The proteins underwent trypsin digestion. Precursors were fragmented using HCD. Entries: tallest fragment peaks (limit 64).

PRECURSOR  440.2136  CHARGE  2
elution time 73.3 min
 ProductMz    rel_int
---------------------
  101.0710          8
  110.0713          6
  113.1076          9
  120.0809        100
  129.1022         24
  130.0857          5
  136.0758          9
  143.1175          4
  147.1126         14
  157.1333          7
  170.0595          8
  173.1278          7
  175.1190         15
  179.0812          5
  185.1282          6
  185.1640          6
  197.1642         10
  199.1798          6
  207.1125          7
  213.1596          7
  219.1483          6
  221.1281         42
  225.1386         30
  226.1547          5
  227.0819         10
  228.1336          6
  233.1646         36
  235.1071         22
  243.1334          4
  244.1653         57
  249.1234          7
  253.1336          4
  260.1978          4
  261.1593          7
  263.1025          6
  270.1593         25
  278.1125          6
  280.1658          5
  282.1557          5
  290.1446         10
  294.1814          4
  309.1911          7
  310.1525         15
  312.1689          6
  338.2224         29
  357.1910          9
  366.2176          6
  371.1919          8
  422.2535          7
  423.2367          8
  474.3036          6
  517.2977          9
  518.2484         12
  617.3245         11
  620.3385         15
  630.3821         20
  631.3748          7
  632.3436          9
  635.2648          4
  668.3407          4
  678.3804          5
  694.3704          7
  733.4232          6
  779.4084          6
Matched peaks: {"immonium F": 120.08, "y1": 175.12, "a2": 235.11, "b2": 263.10, "y2": 290.14, "y5": 617.32}
Top hit: DFVLDDR (40%) or something unlisted (60%)
Neutral mass: 878.413 Da